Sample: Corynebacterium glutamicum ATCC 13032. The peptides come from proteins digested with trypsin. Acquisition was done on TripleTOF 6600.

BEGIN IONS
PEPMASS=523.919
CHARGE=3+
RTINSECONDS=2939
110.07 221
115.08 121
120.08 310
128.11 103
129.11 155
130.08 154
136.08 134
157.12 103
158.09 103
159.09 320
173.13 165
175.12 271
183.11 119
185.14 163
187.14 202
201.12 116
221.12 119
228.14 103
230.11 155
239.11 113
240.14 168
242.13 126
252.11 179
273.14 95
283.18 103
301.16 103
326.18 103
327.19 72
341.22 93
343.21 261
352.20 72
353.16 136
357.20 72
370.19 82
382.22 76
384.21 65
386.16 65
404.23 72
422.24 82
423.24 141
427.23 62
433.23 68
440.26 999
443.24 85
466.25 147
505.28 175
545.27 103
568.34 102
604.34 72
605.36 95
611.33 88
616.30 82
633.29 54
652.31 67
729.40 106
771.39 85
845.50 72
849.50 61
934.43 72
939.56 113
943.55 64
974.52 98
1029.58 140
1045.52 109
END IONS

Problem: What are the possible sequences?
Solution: LTHNWFDTDPPAR
Match confidence: very strong

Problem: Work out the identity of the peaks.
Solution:
| m/z | ion |
|---|---|
| 110.07 | imm. H |
| 120.08 | imm. F |
| 158.09 | y1-NH3 |
| 175.12 | y1 |
| 187.14 | a2 |
| 228.14 | y2-H2O |
| 326.18 | y3-NH3 |
| 343.21 | y3 |
| 352.20 | b3 |
| 423.24 | y4-NH3 |
| 440.26 | y4 |
| 466.25 | b4 |
| 652.31 | b5 |

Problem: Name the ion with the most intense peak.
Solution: The ion y4 accounts for m/z 440.26: the last 4 residues (PPAR), charge 1+.

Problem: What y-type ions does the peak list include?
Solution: y1, y3 and y4.

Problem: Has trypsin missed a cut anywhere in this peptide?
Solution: No.

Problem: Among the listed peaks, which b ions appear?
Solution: b3, b4 and b5.